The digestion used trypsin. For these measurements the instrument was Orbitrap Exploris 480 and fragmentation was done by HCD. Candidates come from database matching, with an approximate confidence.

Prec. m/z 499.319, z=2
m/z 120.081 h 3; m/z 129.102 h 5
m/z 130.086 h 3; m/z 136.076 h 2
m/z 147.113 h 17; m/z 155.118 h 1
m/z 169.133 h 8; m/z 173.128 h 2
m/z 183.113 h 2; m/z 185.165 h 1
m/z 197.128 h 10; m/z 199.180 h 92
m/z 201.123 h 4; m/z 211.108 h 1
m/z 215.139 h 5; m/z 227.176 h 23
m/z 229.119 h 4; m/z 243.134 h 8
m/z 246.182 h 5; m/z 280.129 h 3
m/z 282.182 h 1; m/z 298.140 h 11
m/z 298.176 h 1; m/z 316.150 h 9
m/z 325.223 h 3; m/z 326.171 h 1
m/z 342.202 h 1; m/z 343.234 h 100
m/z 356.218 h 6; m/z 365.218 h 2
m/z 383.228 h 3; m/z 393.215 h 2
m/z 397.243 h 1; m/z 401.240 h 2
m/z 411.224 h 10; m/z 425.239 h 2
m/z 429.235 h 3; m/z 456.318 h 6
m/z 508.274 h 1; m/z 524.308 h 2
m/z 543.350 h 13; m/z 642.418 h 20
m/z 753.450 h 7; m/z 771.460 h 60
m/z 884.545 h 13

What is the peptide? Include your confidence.
1. IIEVSIPVK (0.99)

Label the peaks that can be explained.
- 343.234: y3
- 199.180: a2
- 771.460: y7
- 227.176: b2
- 642.418: y6
- 147.113: y1
- 543.350: y5
- 884.545: y8
- 298.140: internal EVS-H2O
- 197.128: internal PV
- 316.150: internal EVS
- 169.133: internal PV-CO
- 243.134: internal IE
- 753.450: y7-H2O
- 456.318: y4
- 356.218: b3
- 129.102: y1-H2O
- 215.139: internal IE-CO
- 246.182: y2
- 201.123: internal SI
- 229.119: internal EV
- 429.235: internal IEVS
- 130.086: y1-NH3
- 325.223: y3-H2O
- 173.128: internal SI-CO
- 183.113: internal SI-H2O
- 524.308: b5-H2O
- 342.202: internal IEV
- 211.108: internal EV-H2O
- 298.176: internal SIP
- 397.243: internal VSIP

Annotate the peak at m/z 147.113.
The signal at m/z 147.113 is annotated y1: the last residue (K), charge 1+.